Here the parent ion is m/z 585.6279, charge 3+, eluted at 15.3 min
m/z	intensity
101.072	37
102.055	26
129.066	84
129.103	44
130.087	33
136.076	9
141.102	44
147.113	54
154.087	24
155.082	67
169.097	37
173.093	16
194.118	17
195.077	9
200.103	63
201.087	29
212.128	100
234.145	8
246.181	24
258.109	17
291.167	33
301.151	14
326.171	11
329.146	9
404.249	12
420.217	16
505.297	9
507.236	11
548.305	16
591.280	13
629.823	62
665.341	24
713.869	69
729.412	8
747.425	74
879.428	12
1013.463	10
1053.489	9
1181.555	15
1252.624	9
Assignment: AGAEPAPERQAESSQVK
Match probability: 0.99
Mods: none; Formula: C72H119N23O28; Mass error: +1.4 ppm; Explained intensity: 60%; Bond coverage: 9 of 16
Fragment matches: {"y1": 147.113, "y2": 246.181, "y5": 548.305, "y11^2+": 629.823, "y12^2+": 665.341, "y13^2+": 713.869, "b2": 129.066, "b3": 200.103, "b4": 329.146, "b9": 879.428, "y1-H2O": 129.103, "y1-NH3": 130.087, "a2": 101.072, "a4": 301.151, "int(PA-CO)": 141.102, "int(PA)": 169.097, "int(AE-CO)": 173.093, "int(AE)": 201.087, "int(GAE)": 258.109, "imm(E)": 102.055}

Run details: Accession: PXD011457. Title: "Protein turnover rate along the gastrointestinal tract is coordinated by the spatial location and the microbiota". The sample was taken from Mus musculus. Experimental condition: treatment: germ-free. The proteins underwent trypsin digestion. The fragments were produced by HCD.